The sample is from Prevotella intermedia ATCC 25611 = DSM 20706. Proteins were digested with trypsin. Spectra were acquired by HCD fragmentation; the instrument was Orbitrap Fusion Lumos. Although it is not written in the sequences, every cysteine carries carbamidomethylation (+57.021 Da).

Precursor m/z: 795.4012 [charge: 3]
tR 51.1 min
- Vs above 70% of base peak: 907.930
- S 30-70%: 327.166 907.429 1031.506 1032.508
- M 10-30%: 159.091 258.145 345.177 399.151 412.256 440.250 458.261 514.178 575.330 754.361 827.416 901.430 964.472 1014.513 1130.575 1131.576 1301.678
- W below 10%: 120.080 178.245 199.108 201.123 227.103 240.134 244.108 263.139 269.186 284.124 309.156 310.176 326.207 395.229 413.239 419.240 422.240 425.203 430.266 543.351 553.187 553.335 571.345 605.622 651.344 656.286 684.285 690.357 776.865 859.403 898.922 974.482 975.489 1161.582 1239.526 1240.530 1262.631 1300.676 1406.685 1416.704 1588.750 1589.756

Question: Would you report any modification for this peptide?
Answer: No.

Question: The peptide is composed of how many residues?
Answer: Number of residues: 23.

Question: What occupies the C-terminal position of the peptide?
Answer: F, phenylalanine.

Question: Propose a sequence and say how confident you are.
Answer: SGLSLIPEGDDGLVGFHDGVRPF, 99%

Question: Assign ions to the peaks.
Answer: y2 = 263.139, y3 = 419.240, y5 = 575.330, y6 = 690.357, y7 = 827.416, y8 = 974.482, y9 = 1031.506, y10 = 1130.575, y12 = 1300.676, y17 2+ = 907.429, b3 = 258.145, b4 = 345.177, b5 = 458.261, b6 = 571.345, y17-NH3 2+ = 898.922, b3-H2O = 240.134, b4-H2O = 327.166, b5-H2O = 440.250, b6-H2O = 553.335, a5 = 430.266, a6 = 543.351, int(PEG) = 284.124, int(PEGD) = 399.151, int(PEGDD) = 514.178, immonium F = 120.080, y9 isotope = 1032.508

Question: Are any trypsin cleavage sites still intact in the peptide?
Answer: The peptide contains none.

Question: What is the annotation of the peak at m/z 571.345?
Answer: Peak m/z 571.345 -> b6: the first 6 residues (SGLSLI), charge 1+.